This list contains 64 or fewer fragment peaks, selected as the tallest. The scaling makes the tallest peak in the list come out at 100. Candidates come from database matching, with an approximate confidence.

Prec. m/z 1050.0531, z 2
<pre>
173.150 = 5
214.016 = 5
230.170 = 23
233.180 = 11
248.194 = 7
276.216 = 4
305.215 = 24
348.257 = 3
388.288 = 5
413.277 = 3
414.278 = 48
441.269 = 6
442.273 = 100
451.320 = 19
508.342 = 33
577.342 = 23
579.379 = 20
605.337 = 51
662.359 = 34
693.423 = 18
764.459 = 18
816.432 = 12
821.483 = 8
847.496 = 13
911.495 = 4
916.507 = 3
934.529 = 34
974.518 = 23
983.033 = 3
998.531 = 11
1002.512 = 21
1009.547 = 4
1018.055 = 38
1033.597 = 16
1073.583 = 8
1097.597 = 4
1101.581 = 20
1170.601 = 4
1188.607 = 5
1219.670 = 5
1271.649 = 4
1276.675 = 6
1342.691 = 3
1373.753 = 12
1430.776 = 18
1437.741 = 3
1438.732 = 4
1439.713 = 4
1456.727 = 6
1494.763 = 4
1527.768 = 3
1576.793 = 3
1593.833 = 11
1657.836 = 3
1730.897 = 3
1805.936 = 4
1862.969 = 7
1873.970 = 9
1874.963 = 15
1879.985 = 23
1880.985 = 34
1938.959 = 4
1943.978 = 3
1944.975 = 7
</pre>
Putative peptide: [TMTpro]-HYGPGWVSM[Oxidation]ANAGK[TMTpro] 99%
Mods: a TMTpro tag on the N-terminus, oxidation on M9 and a TMTpro tag on K14; Formula: C82[13C]14H145N21[15N]4O25S; Calculated mass: 2098.0915 Da; Error: +0.1 ppm; Explained intensity: 76%; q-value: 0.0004; From protein: Peptidyl-prolyl cis-trans isomerase B (PPIB, P23284); Residues: 132-145; Species: Homo sapiens; Precursor neutral mass: 2098.092 Da
Fragment matches: 451.320 y1 +K[TMTpro], 508.342 y2 +G, 579.379 y3 +A, 693.423 y4 +N, 764.459 y5 +A, 911.495 y6 +M[Oxidation], 998.531 y7 +S, 1097.597 y8 +V, 1437.741 y11 +PGW, 1494.763 y12 +G, 1657.836 y13 +Y, 442.273 b1 +[TMTpro]-H, 605.337 b2 +Y, 662.359 b3 +G, 816.432 b5 +PG, 1002.512 b6 +W, 1101.581 b7 +V, 1188.607 b8 +S, 847.496 y6-CH4SO, 934.529 y7-CH4SO, 1033.597 y8-CH4SO, 1219.670 y9-CH4SO, 1373.753 y11-CH4SO, 1430.776 y12-CH4SO, 1593.833 y13-CH4SO, 1170.601 b8-H2O, 1271.649 b9-CH4SO, 1342.691 b10-CH4SO, 1456.727 b11-CH4SO, 1527.768 b12-CH4SO, 414.278 a1, 577.342 a2, 974.518 a6, 1073.583 a7, 1018.055 precursor-CH4SO++, 305.215 tag ion

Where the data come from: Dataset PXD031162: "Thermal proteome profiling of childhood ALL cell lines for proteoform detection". The sample is from Homo sapiens. Cells heated 3 min at 8 temperatures (41–63 °C), freeze-thaw lysis, soluble fraction digested with Lys-C/trypsin, TMTpro 16-plex labeled (two cell lines per set), HiRIEF fractionation (pI 3-10), nanoLC C18 on Q Exactive HF, DDA top5 HCD. Experimental condition: material: cells; health: childhood B cell precursor acute lymphoblastic leukemia; extract: soluble protein after heat treatment; fraction: 56. The peptides result from digestion with trypsin. Peptides were fragmented with HCD and the spectra were recorded on Q Exactive HF.